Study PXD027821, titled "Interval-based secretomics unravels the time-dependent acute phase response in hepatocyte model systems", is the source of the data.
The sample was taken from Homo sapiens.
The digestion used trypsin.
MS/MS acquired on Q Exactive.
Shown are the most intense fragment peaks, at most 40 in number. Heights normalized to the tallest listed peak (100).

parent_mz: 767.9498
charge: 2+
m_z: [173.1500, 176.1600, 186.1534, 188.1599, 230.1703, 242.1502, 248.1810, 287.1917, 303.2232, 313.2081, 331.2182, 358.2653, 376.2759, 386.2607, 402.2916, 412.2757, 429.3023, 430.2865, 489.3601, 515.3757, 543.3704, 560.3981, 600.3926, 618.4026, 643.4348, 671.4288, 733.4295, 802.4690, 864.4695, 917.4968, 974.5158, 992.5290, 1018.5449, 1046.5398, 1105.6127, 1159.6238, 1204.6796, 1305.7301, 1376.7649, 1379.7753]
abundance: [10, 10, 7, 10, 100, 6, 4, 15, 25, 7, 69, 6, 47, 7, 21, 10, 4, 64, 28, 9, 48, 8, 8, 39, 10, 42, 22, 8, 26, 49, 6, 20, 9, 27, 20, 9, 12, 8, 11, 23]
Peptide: [+229.1629]-TVLQMDELK[+229.1629] 99%
Mods: a TMT 6/10/11-plex tag on the N-terminus and a TMT 6/10/11-plex tag on K9
Matched intensity: 86%
Residues whose order the peaks leave open: none
Labelled peaks:
whole tag: 230.1703
b1: 331.2182
b2: 430.2865
b6: 917.4968
b3: 543.3704
y1: 376.2759
b4: 671.4288
y3: 618.4026
y2: 489.3601
b7: 1046.5398
y5: 864.4695
a1: 303.2232
y4: 733.4295
a2: 402.2916
y7: 1105.6127
y6: 992.5290
y8: 1204.6796
a4: 643.4348
b2-H2O: 412.2757
a7: 1018.5449
a3: 515.3757
b8: 1159.6238
y3-H2O: 600.3926
b5: 802.4690
internal LQ: 242.1502
y1-H2O: 358.2653
y6-H2O: 974.5158